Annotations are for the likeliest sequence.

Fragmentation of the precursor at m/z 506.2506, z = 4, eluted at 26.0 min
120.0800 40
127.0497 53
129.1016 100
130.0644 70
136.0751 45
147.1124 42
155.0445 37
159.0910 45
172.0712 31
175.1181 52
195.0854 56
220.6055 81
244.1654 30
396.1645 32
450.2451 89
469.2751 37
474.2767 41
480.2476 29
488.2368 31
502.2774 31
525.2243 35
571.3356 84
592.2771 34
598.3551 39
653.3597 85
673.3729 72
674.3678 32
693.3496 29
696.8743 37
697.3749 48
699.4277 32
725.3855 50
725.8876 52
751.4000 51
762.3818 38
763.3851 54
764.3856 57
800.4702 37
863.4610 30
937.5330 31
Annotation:
159.0910  imm. W
175.1181  y1
195.0854  b1
469.2751  y7^2
474.2767  y3
525.2243  b4
571.3356  y4
699.4277  y5
800.4702  y6
937.5330  y7
Sequence: (+57.02)-HGSWGSGLDMHTKPWIR (30%); alternatively HGSWGSGLDM(+57.02)HTKPWIR (15%); alternatively H(+57.02)GSWGSGLDMHTKPWIR (10%); alternatively HGSWGSGLD(+57.02)MHTKPWIR (5%)
The doubt is over which residue is modified.

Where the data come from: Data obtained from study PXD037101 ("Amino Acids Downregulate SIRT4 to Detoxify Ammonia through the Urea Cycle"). This sample is of Mus musculus origin. Experimental condition: material: liver; extract: carbamyl-lysine peptide immunoenrichment. Digestion enzyme: trypsin. Peptides were fragmented with HCD and the spectra were recorded on Orbitrap Fusion Lumos.